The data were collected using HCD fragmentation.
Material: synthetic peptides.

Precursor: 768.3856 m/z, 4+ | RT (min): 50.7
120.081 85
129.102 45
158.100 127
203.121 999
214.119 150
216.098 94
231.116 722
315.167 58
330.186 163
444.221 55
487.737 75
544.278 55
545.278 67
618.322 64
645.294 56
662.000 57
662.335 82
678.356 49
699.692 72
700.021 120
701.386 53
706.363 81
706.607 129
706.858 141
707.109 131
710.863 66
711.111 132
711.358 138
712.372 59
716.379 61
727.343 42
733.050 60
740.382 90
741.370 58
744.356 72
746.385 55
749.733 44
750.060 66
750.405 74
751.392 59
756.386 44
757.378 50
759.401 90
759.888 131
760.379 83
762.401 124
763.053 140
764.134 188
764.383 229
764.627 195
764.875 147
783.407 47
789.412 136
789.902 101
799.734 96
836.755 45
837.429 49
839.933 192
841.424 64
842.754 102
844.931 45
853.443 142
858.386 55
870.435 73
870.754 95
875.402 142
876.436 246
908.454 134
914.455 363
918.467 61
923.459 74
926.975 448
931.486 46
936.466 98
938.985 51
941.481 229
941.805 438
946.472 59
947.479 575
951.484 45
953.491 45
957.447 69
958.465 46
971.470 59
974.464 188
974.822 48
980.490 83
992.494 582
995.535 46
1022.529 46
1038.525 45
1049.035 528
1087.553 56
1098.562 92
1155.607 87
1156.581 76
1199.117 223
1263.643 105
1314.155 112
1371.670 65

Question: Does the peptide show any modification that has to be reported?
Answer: None.

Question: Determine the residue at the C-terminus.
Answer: Lysine, written K.

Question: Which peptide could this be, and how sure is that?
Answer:
#1 MVVNTESNVLMFQFEHIKWQYAVEK, 99%

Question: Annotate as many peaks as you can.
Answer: 120.08 immonium F, 129.10 y1-18, 203.12 a2, 214.12 int(VN), 216.10 int(NT), 231.12 b2, 315.17 int(VNT), 330.19 b3, 444.22 b4, 545.28 b5, 618.32 y14^3, 662.00 y15^3, 662.34 y15^3 13C, 699.69 y16^3, 700.02 y16^3 13C, 706.86 y11-18^2, 710.86 y23^4, 711.11 y23^4 13C, 711.36 y23^4 13C2, 764.13 prec-17^4, 764.38 prec-17^4 13C, 764.63 prec-17^4 13C2, 764.88 prec-17^4 13C3, 789.41 y12^2, 799.73 y19^3, 842.75 y20^3, 844.93 y13-17^2, 853.44 y13^2, 875.40 b8, 876.44 y21^3, 914.46 y22^3, 918.47 y14-17^2, 923.46 y7, 926.98 y14^2, 946.47 a9, 947.48 y23^3, 957.45 b9-17, 974.46 b9, 980.49 y24^3, 992.49 y15^2, 1049.04 y16^2, 1087.55 b10, 1098.56 y17^2, 1155.61 y18^2, 1199.12 y19^2, 1263.64 y20^2, 1314.16 y21^2